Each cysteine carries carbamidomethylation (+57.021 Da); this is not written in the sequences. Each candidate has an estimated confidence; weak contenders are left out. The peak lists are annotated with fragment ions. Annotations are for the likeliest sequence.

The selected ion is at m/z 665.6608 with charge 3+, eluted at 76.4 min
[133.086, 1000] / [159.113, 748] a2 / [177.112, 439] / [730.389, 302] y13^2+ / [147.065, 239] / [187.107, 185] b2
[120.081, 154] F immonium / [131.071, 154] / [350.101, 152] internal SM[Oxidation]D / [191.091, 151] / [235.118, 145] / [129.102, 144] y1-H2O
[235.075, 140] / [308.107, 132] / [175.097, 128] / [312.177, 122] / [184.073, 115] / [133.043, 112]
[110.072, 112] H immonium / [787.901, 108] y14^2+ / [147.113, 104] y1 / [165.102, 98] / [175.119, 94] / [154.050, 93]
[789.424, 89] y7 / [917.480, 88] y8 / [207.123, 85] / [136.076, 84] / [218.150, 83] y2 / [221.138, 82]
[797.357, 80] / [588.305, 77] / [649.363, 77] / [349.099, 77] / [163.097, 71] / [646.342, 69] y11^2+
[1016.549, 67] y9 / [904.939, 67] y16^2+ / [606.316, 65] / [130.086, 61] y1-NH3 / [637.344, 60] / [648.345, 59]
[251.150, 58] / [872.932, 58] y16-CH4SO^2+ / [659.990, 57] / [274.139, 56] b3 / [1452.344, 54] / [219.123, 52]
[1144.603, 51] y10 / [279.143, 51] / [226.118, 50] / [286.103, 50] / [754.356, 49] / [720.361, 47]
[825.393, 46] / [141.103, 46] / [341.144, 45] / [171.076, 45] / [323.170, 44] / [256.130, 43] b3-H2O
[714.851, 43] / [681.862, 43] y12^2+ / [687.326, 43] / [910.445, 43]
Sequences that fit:
  SVSM[Oxidation]DPAFQVQHSFSLAK, probability 0.99
Modifications: oxidation on M4; Molecular formula: C88H135N23O28S; Precursor mass error: +1.9 ppm; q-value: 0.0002; Protein: Translocase of outer mitochondrial membrane complex, subunit TOM40 (A0A0F7SJ14); Taxon: Phaffia rhodozyma; Measured neutral mass: 1993.961 Da; Order taken from the database: S1-V2, H12-L16

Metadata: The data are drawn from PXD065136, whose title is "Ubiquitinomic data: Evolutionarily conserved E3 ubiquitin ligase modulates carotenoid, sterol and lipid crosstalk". Taxonomy: Phaffia rhodozyma. Peptides were generated by digestion with trypsin. Acquired on Q Exactive HF-X with HCD.